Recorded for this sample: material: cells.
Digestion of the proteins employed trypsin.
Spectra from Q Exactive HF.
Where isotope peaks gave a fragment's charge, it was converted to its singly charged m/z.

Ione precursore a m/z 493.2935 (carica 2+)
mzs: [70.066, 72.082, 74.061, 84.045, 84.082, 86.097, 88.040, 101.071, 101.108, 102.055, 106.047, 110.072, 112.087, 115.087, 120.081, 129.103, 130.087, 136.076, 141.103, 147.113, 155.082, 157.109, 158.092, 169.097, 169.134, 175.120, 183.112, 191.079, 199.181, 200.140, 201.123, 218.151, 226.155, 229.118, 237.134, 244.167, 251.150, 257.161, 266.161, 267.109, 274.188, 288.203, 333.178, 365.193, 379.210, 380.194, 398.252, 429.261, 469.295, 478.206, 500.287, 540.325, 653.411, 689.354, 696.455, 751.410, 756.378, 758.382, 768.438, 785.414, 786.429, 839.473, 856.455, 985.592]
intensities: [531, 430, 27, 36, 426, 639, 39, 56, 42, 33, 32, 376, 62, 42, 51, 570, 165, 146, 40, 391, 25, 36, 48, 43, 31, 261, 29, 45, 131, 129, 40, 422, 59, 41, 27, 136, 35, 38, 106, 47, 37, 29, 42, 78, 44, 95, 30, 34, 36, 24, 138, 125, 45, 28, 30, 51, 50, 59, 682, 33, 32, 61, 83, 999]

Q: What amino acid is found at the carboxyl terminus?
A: Lysine, symbol K.

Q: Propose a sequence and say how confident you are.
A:
- RQIAALDAK (very high, 99%)

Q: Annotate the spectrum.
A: 84.045 imm Q-NH3, 84.082 imm K-NH3, 86.097 imm L/I, 88.040 imm D, 101.071 imm Q, 101.108 imm K, 112.087 imm R-NH3, 129.103 y1-H2O, 130.087 y1-NH3, 147.113 y1, 200.140 y2-H2O, 201.123 y2-NH3, 218.151 y2, 333.178 y3, 398.252 b3, 540.325 b5, 653.411 b6, 751.410 b7-NH3, 768.438 b7, 839.473 b8

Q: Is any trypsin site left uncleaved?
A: No cut occurred after R1, so the count is 1.

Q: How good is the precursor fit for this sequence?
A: The calculated m/z equals 493.2931; accordingly, the error equals +0.8 ppm.